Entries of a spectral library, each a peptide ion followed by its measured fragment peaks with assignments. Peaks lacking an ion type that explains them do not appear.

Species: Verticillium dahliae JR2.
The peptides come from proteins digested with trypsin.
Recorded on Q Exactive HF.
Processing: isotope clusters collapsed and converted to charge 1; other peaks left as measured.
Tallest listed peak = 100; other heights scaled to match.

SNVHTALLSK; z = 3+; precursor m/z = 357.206
m=86.097;h=100 imm(L/I),
m=234.145;h=69 y2,
m=110.072;h=65 imm(H),
m=129.102;h=58 y1-H2O,
m=147.113;h=56 y1,
m=84.081;h=42 imm(K-NH3),
m=347.229;h=37 y3,
m=632.396;h=36 y6,
m=130.086;h=31 y1-NH3,
m=237.134;h=29 internal VH,
m=769.454;h=29 y7,
m=751.443;h=25 y7-H2O,
m=216.134;h=22 y2-H2O,
m=202.083;h=18 b2,
m=286.176;h=13 internal TAL,
m=460.311;h=12 y4,
m=201.123;h=12 internal LS,
m=531.349;h=10 y5,
m=209.139;h=9 internal VH-CO,
m=593.265;h=6 b6-NH3,
m=425.760;h=6 y8-H2O++,
m=185.055;h=6 b2-NH3,
m=173.092;h=5 internal TA,
m=87.056;h=4 imm(N),
m=483.278;h=4 y9-NH3++,
m=239.112;h=4 internal HT,
m=522.229;h=4 b5-NH3,
m=145.097;h=3 internal TA-CO,
m=423.237;h=3 internal HTAL,
m=399.262;h=3 internal TALL,
m=183.112;h=3 internal LS-H2O,
m=610.290;h=3 b6,
m=173.128;h=3 internal LS-CO,
m=410.220;h=3 b8-NH3++
Reliability: high

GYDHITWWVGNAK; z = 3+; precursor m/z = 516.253
m=159.092;h=100 imm(W),
m=389.214;h=70 y4,
m=488.283;h=63 y5,
m=674.365;h=21 y6,
m=129.102;h=19 y1-H2O,
m=110.072;h=19 imm(H),
m=136.076;h=19 imm(Y),
m=687.309;h=18 b6,
m=218.150;h=15 y2,
m=147.113;h=14 y1,
m=586.264;h=14 b5,
m=193.097;h=13 a2,
m=253.094;h=13 internal DH,
m=473.177;h=12 b4,
m=657.335;h=11 y6-NH3,
m=873.385;h=10 b7,
m=669.296;h=10 b6-H2O,
m=558.266;h=8 a5,
m=315.166;h=7 y3-NH3,
m=332.192;h=7 y3,
m=197.128;h=7 internal IT-H2O,
m=855.375;h=7 b7-H2O,
m=342.176;h=6 internal VGNA,
m=172.072;h=6 internal GN,
m=445.183;h=6 a4,
m=372.186;h=5 y4-NH3,
m=130.087;h=5 y1-NH3,
m=314.182;h=5 y3-H2O,
m=215.139;h=5 internal IT,
m=251.150;h=5 internal HI,
m=225.098;h=4 internal DH-CO,
m=201.124;h=3 y2-NH3,
m=471.260;h=3 y5-NH3,
m=243.108;h=3 internal GNA,
m=288.133;h=3 internal TW,
m=845.392;h=2 a7,
m=366.176;h=2 internal DHI,
m=271.142;h=2 internal VGN,
m=200.139;h=2 y2-H2O,
m=223.155;h=2 internal HI-CO,
m=659.310;h=1 a6
Reliability: high

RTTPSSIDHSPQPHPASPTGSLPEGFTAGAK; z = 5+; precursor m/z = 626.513
m=877.442;h=100 y9,
m=2121.010;h=67 b21-H2O,
m=1082.524;h=21 b10,
m=651.347;h=20 y7,
m=1796.864;h=20 b17,
m=1778.858;h=16 b17-H2O,
m=858.428;h=16 b8,
m=780.389;h=16 y8,
m=1541.751;h=16 b14,
m=2139.012;h=14 b21,
m=2051.983;h=9 b20,
m=995.491;h=9 b9,
m=1307.633;h=8 b12,
m=227.103;h=5 internal PE,
m=2033.973;h=4 b20-H2O,
m=1709.836;h=4 b16,
m=762.376;h=4 y8-H2O,
m=855.415;h=3 b16++,
m=447.255;h=3 y5,
m=967.493;h=3 a9,
m=898.935;h=3 b17++,
m=532.761;h=2 b10-H2O++,
m=343.159;h=2 internal SPTG,
m=1994.961;h=2 b19,
m=841.409;h=2 b8-NH3,
m=430.217;h=1 y9-H2O++,
m=284.124;h=1 internal PEG,
m=275.172;h=1 y3,
m=346.208;h=1 y4,
m=256.129;h=1 internal PAS
Reliability: high

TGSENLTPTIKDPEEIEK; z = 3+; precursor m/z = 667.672
m=1298.684;h=100 y11,
m=744.377;h=67 y6,
m=1399.731;h=39 y12,
m=859.402;h=33 y7,
m=159.076;h=28 b2,
m=987.499;h=27 y8,
m=1626.860;h=19 y14,
m=276.156;h=11 y2,
m=147.113;h=10 y1,
m=258.144;h=10 y2-H2O,
m=217.082;h=10 internal SE,
m=246.108;h=9 b3,
m=228.135;h=9 internal NL,
m=228.098;h=9 b3-H2O,
m=1100.570;h=9 y9,
m=389.240;h=9 y3,
m=1201.624;h=8 y10,
m=199.108;h=8 internal TP,
m=1842.928;h=8 y16,
m=357.138;h=8 b4-H2O,
m=189.087;h=7 internal SE-CO,
m=331.125;h=7 internal SEN,
m=518.282;h=6 y4,
m=356.145;h=6 internal PEE,
m=585.253;h=6 b6-NH3,
m=329.182;h=6 internal NLT,
m=472.169;h=6 b5-NH3,
m=244.092;h=6 internal EN,
m=756.914;h=6 y13++,
m=1899.958;h=6 y17,
m=471.177;h=5 b5-H2O,
m=199.072;h=5 internal SE-H2O,
m=215.139;h=5 internal LT,
m=1381.729;h=5 y12-H2O,
m=200.138;h=5 internal NL-CO,
m=602.274;h=5 b6,
m=181.097;h=5 internal TP-H2O,
m=878.452;h=5 y15++,
m=598.268;h=5 internal PEEIE,
m=171.113;h=4 internal TP-CO,
m=584.261;h=4 b6-H2O,
m=1737.875;h=4 y15-H2O,
m=841.388;h=4 y7-H2O,
m=218.114;h=4 a3,
m=1609.831;h=4 y14-NH3,
m=375.150;h=4 b4,
m=640.838;h=4 y11-H2O++,
m=685.314;h=4 b7-H2O,
m=226.082;h=3 internal EN-H2O,
m=440.285;h=3 internal PTIK,
m=469.230;h=3 internal PEEI,
m=1280.666;h=3 y11-H2O,
m=1494.803;h=3 y13-H2O,
m=313.113;h=3 internal SEN-H2O,
m=187.144;h=3 internal LT-CO,
m=686.301;h=3 b7-NH3,
m=489.191;h=3 b5,
m=227.101;h=3 internal PE,
m=2001.005;h=3 p,
m=641.329;h=2 y11-NH3++,
m=244.129;h=2 internal KD,
m=242.186;h=2 internal IK
Reliability: high

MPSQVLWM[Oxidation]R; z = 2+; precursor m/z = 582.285
m=86.097;h=100 imm(L/I),
m=1032.530;h=87 y8,
m=871.478;h=81 y7-CH4SO,
m=104.053;h=76 imm(M),
m=621.327;h=69 y4,
m=968.532;h=67 y8-CH4SO,
m=935.474;h=56 y7,
m=175.119;h=54 y1,
m=720.388;h=41 y5,
m=101.071;h=33 imm(Q),
m=656.389;h=31 y5-CH4SO,
m=508.232;h=30 y3,
m=159.092;h=30 imm(W),
m=848.436;h=27 y6,
m=313.150;h=26 internal PSQ,
m=84.045;h=26 imm(Q-NH3),
m=229.100;h=24 b2,
m=201.105;h=24 a2,
m=316.130;h=16 b3,
m=295.141;h=9 internal PSQ-H2O,
m=525.302;h=8 internal PSQVL
Reliability: fairly high